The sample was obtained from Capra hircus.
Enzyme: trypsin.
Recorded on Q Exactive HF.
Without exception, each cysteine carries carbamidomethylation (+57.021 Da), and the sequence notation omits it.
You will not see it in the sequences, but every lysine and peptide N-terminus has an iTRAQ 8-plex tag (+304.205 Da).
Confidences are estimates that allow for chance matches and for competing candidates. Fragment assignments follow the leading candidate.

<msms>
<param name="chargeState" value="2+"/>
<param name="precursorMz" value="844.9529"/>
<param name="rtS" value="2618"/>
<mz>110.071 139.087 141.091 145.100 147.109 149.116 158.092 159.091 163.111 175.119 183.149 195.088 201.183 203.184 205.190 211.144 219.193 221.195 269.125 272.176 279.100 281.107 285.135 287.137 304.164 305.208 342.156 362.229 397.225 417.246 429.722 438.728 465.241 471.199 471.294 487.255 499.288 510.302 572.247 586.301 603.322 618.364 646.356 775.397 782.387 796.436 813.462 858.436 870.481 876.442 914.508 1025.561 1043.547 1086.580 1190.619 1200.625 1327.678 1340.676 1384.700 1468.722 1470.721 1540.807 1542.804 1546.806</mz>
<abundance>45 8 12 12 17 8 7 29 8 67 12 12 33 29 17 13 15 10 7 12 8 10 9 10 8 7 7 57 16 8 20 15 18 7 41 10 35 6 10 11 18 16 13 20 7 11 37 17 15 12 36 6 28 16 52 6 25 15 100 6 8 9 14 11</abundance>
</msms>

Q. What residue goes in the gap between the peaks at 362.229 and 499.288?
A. The two peaks differ by 137.059; this matches histidine (H), residue mass 137.059.

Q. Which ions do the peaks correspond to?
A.
ion	m/z
imm H	110.07
y1-NH3+	158.09
imm W	159.09
y1+	175.12
internal-PI-CO	183.15
internal-PI	211.14
internal-HF	285.14
y2-NH3+	287.14
y2+	304.16
b1+	362.23
internal-PIW	397.23
y3+	417.25
b5-H2O++	429.72
b5++	438.73
a2+	471.29
b6++	487.26
b2+	499.29
y4-NH3+	586.30
y4+	603.32
a3+	618.36
b3+	646.36
b4+	775.40
y6-NH3+	796.44
y6+	813.46
b5-H2O+	858.44
b5+	876.44
y7+	914.51
y8+	1043.55
b7+	1086.58
y9+	1190.62
y10+	1327.68

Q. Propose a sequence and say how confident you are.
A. GHFETPIWIER
Match confidence: 99%
Alternative assignments: none found

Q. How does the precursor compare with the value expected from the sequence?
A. Against the calculated m/z of 844.9567, the error is -4.5 ppm.

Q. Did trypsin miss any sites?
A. No missed cleavages.